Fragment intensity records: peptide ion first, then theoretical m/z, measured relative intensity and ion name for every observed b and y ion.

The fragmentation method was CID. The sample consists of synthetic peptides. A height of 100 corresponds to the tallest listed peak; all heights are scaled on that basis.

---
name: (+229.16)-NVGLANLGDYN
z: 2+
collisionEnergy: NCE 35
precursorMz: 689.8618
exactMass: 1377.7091
moz: [296.124,344.213,411.151,443.282,468.173,500.303,581.257,613.387,684.424,695.299,766.337,798.467,879.421,911.551,936.442,968.573,1035.510,1083.600,1246.663]
rel: [22,33,3,30,37,11,53,97,6,3,31,67,5,100,17,19,9,92,12]
label: ["y_2","b_1","y_3","b_2","y_4","b_3","y_5","b_4","b_5","y_6","y_7","b_6","y_8","b_7","y_9","b_8","y_10","b_9","b_10"]

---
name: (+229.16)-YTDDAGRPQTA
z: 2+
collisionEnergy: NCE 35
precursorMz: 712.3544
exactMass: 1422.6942
moz: [393.234,408.204,416.214,465.717,494.281,504.751,516.241,553.277,572.315,609.308,617.307,629.337,667.831,700.374,724.335,795.372,815.401,852.394,930.428,1008.495,1031.475]
rel: [13,1,9,1,8,24,2,2,4,73,8,8,18,100,100,8,54,7,6,12,21]
label: ["b_1","y_8^2","y_4","y_9^2","b_2","b_7^2","y_10^2","b_8^2","y_5","b_3","b_9^2","y_6","b_10^2","y_7","b_4","b_5","y_8","b_6","y_9","b_7","y_10"]

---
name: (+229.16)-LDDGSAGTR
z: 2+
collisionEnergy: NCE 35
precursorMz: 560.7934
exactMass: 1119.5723
moz: [175.119,274.643,276.167,333.188,343.254,389.670,404.225,458.281,491.257,548.279,573.308,630.330,663.306,717.362,778.333,788.399,845.420,946.468]
rel: [9,2,2,3,8,2,2,42,2,100,83,3,35,12,13,12,11,15]
label: ["y_1","y_6^2","y_2","y_3","b_1","y_8^2","y_4","b_2","y_5","y_6","b_3","b_4","y_7","b_5","y_8","b_6","b_7","b_8"]

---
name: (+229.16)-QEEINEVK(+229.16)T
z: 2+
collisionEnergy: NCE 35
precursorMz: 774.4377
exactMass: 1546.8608
moz: [358.229,477.323,487.271,576.392,616.314,705.434,714.909,729.398,819.477,843.441,932.561,972.484,1061.604,1071.552,1190.647]
rel: [11,16,14,18,27,8,100,16,17,9,15,23,17,19,15]
label: ["b_1","y_2","b_2","y_3","b_3","y_4","b_8^2","b_4","y_5","b_5","y_6","b_6","y_7","b_7","y_8"]

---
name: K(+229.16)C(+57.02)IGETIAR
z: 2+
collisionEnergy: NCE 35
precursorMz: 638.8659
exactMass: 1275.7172
moz: [230.648,246.156,344.704,359.240,380.222,409.226,459.749,460.288,516.292,518.296,551.810,589.330,631.380,646.352,688.401,759.436,817.444,918.492,919.467,1031.576,1102.613]
rel: [29,9,3,6,2,5,13,100,5,29,4,10,32,14,17,23,99,38,20,31,57]
label: ["y_4^2","y_2","b_4^2","y_3","y_7^2","b_5^2","b_6^2","y_4","b_7^2","b_2","b_8^2","y_5","b_3","y_6","b_4","y_7","b_5","b_6","y_8","b_7","b_8"]